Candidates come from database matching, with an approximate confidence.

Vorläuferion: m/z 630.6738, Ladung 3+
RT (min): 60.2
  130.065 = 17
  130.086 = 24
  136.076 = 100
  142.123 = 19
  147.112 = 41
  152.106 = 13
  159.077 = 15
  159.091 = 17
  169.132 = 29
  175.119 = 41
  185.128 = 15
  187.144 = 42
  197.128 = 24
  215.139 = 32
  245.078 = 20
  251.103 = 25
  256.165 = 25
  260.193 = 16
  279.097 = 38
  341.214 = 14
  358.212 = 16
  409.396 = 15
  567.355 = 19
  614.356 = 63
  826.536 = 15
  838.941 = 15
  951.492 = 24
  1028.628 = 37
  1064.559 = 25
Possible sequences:
1. LTGEMSGWTTPKDIILK, 0.90
Chemical formula: C85H140N20O26S; Theoretical neutral mass: 1888.9968 Da; Error: +1.4 ppm; Matched intensity: 31%; Species: Aspergillus brasiliensis; Precursor neutral mass: 1889.000 Da
Peak assignments:
147.112 y1
260.193 y2
187.144 y3²⁺
826.536 y7
1028.628 y9
215.139 b2
130.086 y1-NH3
197.128 b2-H2O
159.091 Imm-W

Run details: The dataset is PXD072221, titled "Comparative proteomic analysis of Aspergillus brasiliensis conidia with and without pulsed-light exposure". The sample analysed here came from Aspergillus brasiliensis CBS 101740. Peptides were produced with trypsin as the protease. These spectra were measured on Q Exactive HF.